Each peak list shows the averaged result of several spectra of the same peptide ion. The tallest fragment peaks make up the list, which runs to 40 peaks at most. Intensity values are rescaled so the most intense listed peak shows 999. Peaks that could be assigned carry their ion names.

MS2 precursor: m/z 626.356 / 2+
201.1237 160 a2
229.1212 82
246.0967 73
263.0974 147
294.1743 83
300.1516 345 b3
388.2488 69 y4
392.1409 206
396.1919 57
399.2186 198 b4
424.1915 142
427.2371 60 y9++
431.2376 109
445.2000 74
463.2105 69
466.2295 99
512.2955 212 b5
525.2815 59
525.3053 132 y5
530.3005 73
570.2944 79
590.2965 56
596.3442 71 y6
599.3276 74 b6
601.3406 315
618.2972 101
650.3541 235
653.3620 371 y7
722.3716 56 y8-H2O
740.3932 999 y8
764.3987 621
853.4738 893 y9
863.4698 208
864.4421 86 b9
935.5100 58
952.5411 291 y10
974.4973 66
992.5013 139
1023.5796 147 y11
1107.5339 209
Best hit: DLAVLSGAHAIGK 99%
Mods: none
Monoisotopic mass: 1250.6983 Da
Matched intensity: 55%
Cleavages seen: 8 of 12

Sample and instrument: The sample was obtained from Zea mays. Fragmentation was carried out by CID.